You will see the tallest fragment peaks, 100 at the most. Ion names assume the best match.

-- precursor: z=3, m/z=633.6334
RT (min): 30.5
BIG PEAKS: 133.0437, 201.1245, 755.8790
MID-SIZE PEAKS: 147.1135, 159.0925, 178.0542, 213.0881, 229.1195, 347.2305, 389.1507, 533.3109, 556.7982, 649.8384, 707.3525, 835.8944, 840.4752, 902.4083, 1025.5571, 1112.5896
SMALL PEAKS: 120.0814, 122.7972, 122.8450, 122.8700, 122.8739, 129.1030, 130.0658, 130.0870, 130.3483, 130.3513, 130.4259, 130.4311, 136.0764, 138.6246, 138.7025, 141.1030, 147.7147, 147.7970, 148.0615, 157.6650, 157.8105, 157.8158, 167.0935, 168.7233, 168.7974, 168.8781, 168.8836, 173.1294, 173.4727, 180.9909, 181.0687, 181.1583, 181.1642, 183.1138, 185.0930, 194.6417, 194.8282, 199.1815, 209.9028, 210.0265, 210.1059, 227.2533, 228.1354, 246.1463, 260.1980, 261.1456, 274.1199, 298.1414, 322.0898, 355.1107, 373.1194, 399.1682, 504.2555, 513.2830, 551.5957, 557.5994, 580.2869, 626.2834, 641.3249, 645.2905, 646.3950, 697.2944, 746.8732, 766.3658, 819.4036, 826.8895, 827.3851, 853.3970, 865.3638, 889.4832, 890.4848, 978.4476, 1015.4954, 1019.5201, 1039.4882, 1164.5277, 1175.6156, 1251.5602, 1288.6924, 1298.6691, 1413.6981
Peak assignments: 201.1245: a2 | 133.0437: imm C(cam) | 755.8790: y12++ | 649.8384: y10++ | 1112.5896: y9 | 533.3109: y4 | 229.1195: b2 | 707.3525: y11++ | 389.1507: b3 | 159.0925: imm W | 347.2305: y3 | 147.1135: y1 | 213.0881: int. PD | 840.4752: y6 | 1025.5571: y8 | 556.7982: y9++ | 835.8944: y13++ | 1298.6691: y10 | 129.1030: y1-H2O | 373.1194: int. C[Carbamidomethyl]PD | 646.3950: y5 | 260.1980: y2 | 557.5994: y13+++ | 130.0870: y1-NH3 | 746.8732: y12-H2O++ | 1413.6981: y11 | 185.0930: int. PD-CO | 399.1682: int. PDW | 827.3851: y13-NH3++ | 641.3249: y10-NH3++ | 504.2555: y12+++ | 274.1199: int. WS | 513.2830: y8++ | 826.8895: y13-H2O++
Interpretation: DLC[Carbamidomethyl]PDWSGQH[Carbamidomethyl]IWSLK
Estimated confidence: 90%
Formula: C85H123N23O25S
Theoretical neutral mass: 1897.8781 Da
Backbone bonds with an ion: 12 of 14
Measured neutral mass: 1897.878 Da
Stretches of unproven order: D1-L2, G8-Q9

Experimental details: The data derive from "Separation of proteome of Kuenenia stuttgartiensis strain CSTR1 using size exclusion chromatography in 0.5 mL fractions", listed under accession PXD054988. The sample was obtained from Candidatus Kuenenia stuttgartensis. The sample: run type: fraction series; strain: CSTR1; material: cell extract; extract: size exclusion fraction F4 (0.5 mL); fraction: F4. Protease: trypsin. The fragmentation method was HCD, and the measurements were made on Orbitrap Fusion.